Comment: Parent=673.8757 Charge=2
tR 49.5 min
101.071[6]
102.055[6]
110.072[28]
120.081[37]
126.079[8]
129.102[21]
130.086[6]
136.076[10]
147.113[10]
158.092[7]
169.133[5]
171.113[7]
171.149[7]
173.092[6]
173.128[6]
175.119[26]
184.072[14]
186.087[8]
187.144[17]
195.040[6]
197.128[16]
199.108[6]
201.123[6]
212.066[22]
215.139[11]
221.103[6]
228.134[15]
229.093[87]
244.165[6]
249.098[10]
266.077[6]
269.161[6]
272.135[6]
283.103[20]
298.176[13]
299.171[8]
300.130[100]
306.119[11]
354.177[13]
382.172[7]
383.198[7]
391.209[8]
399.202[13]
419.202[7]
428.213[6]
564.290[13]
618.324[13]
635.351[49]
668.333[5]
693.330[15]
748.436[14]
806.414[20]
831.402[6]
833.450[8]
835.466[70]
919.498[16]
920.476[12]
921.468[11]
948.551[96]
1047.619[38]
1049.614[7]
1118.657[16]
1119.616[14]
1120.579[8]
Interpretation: NNAVISLPVTYR [almost certain]
Modifications: none
Formula: C60H99N17O18
Intensity explained: 60%
Precursor neutral mass: 1345.737 Da
Order not shown by the fragments: P8-Y11
Annotation: b3 300.130, y8 948.551, b2 229.093, y7 835.466, y5 635.351, y9 1047.619, y1 175.119, b2-NH3 212.066, b3-NH3 283.103, int PV 197.128, y10 1118.657, y6 748.436, y5-NH3 618.324, b4 399.202, int SLP 298.176, imm Y 136.076, int NA 186.087, int AV 171.113, y1-NH3 158.092, b4-NH3 382.172, int IS-CO 173.128, a3 272.135, int IS 201.123, int PV-CO 169.133

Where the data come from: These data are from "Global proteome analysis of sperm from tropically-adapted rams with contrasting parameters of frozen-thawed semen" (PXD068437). The specimen is from Ovis aries. Conditions of this sample: strain: hair sheep. Peptides were produced with trypsin as the protease. Tandem mass spectra were obtained on Q Exactive Plus.